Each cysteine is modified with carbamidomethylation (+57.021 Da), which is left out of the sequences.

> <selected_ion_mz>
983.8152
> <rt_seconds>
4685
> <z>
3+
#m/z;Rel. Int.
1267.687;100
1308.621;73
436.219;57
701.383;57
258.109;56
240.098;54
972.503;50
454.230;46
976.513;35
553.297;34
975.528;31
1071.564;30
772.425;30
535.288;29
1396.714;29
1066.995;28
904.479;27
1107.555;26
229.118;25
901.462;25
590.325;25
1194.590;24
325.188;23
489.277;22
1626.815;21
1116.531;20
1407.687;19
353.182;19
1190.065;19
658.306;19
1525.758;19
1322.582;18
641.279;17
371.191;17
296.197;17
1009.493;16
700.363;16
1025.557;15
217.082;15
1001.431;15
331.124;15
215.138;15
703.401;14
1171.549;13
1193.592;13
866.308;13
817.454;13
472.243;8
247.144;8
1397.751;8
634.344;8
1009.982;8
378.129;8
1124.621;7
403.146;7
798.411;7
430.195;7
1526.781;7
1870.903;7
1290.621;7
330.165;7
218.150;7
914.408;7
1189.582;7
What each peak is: 218.150 [y2] | 701.383 [y6] | 772.425 [y7] | 901.462 [y8] | 972.503 [y9] | 1071.564 [y10] | 1267.687 [y12] | 634.344 [y12 2+] | 1396.714 [y13] | 1525.758 [y14] | 1626.815 [y15] | 1870.903 [y17] | 1009.493 [y18 2+] | 1066.995 [y19 2+] | 1116.531 [y20 2+] | 1190.065 [y21 2+] | 258.109 [b2] | 371.191 [b3] | 472.243 [b4] | 817.454 [b7] | 1194.590 [b10] | 330.165 [y3-NH3] | 240.098 [b2-H2O] | 353.182 [b3-H2O] | 454.230 [b4-H2O] | 553.297 [b5-H2O] | 700.363 [b6-H2O] | 215.138 [LT internal] | 247.144 [VF internal] | 296.197 [PVV internal] | 378.129 [N(deam)FD internal]
Best hit: EQLTVFVN(deam)FDETEEPVVAEAPKEEAK - 95%
Modifications: deamidation on N8
Formula: C131H201N29O48
Mass error: +2.0 ppm
Bonds covered: 19 of 25
Species: Myxococcus xanthus
Residues the ladder does not order: E1-Q2, P15-V16, P21-E24, A25-K26

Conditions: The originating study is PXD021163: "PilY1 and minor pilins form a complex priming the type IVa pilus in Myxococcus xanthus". Organism of origin: Myxococcus xanthus DK 1622. The sample: strain: DK1622 derivative. Cleavage enzyme: trypsin. Spectrometer: Q Exactive.